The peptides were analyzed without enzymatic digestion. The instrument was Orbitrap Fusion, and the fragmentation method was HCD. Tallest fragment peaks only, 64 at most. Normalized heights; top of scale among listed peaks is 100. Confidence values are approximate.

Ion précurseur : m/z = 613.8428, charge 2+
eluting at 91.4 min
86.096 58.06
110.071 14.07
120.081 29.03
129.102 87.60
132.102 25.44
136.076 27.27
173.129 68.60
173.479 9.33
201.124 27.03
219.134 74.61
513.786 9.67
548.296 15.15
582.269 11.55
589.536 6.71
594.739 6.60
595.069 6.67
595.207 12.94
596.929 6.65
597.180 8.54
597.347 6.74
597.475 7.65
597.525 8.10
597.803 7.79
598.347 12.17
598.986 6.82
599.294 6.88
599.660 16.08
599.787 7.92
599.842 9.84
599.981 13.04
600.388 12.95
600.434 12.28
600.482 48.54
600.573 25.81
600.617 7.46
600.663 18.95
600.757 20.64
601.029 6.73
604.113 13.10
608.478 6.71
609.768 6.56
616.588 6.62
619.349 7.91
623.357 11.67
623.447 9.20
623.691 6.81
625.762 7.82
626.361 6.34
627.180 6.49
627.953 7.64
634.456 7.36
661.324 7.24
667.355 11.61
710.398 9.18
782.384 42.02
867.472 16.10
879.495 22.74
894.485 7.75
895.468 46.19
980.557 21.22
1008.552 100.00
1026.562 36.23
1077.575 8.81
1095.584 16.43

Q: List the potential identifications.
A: SLFYRDIISI
Assignment confidence: secure

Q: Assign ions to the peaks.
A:
* 132.102 = y1
* 219.134 = y2
* 879.495 = y7
* 1026.562 = y8
* 513.786 = y8++
* 201.124 = b2
* 667.355 = b5
* 782.384 = b6
* 895.468 = b7
* 1008.552 = b8
* 1095.584 = b9
* 548.296 = b9++
* 1077.575 = b9-H2O
* 173.129 = a2
* 867.472 = a7
* 980.557 = a8
* 582.269 = internal FYRD
* 86.096 = imm. L/I
* 120.081 = imm. F
* 136.076 = imm. Y

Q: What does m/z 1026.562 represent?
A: m/z 1026.562 is y8: the last 8 residues (FYRDIISI), charge 1+.

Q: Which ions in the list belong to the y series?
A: y1, y2, y7 and y8.